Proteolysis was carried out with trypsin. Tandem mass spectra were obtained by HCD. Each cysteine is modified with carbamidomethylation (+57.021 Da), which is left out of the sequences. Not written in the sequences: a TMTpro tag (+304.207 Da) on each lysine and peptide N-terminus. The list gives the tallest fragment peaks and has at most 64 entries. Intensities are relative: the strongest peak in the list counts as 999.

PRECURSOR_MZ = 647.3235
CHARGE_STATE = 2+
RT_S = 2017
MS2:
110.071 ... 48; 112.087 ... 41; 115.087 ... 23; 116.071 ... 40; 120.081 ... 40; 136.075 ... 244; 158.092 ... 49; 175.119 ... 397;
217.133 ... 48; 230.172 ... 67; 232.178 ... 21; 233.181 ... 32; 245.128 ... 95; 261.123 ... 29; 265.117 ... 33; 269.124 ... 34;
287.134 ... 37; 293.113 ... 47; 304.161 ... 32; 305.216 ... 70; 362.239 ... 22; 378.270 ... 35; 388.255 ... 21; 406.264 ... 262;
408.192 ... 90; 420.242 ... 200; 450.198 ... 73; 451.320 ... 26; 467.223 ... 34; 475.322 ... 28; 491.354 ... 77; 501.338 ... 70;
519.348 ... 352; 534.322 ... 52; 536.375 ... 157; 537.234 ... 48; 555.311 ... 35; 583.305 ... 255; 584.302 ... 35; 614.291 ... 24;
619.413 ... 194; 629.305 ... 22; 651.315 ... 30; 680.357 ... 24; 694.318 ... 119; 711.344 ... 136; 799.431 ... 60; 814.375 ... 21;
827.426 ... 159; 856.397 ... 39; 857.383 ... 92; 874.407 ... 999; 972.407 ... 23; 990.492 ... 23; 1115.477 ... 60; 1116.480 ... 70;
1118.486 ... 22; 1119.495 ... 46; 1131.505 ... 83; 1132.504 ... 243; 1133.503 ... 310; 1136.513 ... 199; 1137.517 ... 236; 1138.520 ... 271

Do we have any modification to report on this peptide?
Nope.

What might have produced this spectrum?
DYPFYER (prob. 99%)

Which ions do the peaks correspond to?
112.087 → imm. R-NH3
120.081 → imm. F
136.075 → imm. Y
158.092 → y1-NH3
175.119 → y1
217.133 → internal PF-CO
245.128 → internal PF
261.123 → internal YP
265.117 → internal YE-CO
287.134 → y2-NH3
293.113 → internal YE
304.161 → y2
305.216 → intact tag
408.192 → internal YPF
420.242 → b1
450.198 → y3-NH3
467.223 → y3
537.234 → internal PFYE
555.311 → a2
583.305 → b2
614.291 → y4
680.357 → b3
694.318 → y5-NH3
711.344 → y5
799.431 → a4
827.426 → b4
856.397 → y6-H2O
857.383 → y6-NH3
874.407 → y6
990.492 → b5

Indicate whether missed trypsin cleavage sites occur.
No missed sites.

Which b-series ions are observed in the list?
b1, b2, b3, b4 and b5.